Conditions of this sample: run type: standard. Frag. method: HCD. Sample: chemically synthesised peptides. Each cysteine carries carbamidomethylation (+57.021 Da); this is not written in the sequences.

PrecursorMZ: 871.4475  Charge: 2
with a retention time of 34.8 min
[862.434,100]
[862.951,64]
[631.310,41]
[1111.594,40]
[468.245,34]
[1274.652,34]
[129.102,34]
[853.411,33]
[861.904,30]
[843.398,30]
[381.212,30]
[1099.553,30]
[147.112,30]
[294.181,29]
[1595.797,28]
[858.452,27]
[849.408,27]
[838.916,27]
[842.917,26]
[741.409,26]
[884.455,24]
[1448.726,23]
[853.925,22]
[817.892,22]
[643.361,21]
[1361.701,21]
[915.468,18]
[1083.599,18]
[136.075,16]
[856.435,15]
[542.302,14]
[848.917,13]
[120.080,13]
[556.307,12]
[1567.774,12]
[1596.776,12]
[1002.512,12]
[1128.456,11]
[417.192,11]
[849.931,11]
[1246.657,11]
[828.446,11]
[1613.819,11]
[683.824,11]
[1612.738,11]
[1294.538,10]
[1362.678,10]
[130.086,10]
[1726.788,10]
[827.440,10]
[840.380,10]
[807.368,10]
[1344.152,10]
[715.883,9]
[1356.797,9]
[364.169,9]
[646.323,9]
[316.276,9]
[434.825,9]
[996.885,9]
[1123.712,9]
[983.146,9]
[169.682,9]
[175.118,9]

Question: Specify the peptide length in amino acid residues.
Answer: It contains 15 residues.

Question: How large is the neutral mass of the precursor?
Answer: With 1.00728 as the proton mass, (m/z − 1.00728) × 2 = 1740.880 Da.

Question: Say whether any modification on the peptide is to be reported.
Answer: No, none to report.

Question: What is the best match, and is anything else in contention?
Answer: MERILSQGPVYSSFK, probability 0.99

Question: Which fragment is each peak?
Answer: imm(F) = 120.08, y1-H2O = 129.10, y1-NH3 = 130.09, imm(Y) = 136.08, y1 = 147.11, y2 = 294.18, y3 = 381.21, b3 = 417.19, y4 = 468.25, b10++ = 556.31, y5 = 631.31, b5 = 643.36, y13++ = 741.41, y7 = 827.44, y7 13C = 828.45, b7 = 858.45, prec-H2O++ = 862.43, prec-NH3++ = 862.95, y8 = 884.46, b8 = 915.47, a10 = 1083.60, y10 = 1099.55, b10 = 1111.59, a11 = 1246.66, b11 = 1274.65, b12 = 1361.70, b13 = 1448.73, b14 = 1595.80

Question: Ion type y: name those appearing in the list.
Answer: y1, y2, y3, y4, y5, y7, y8, y10 and y13.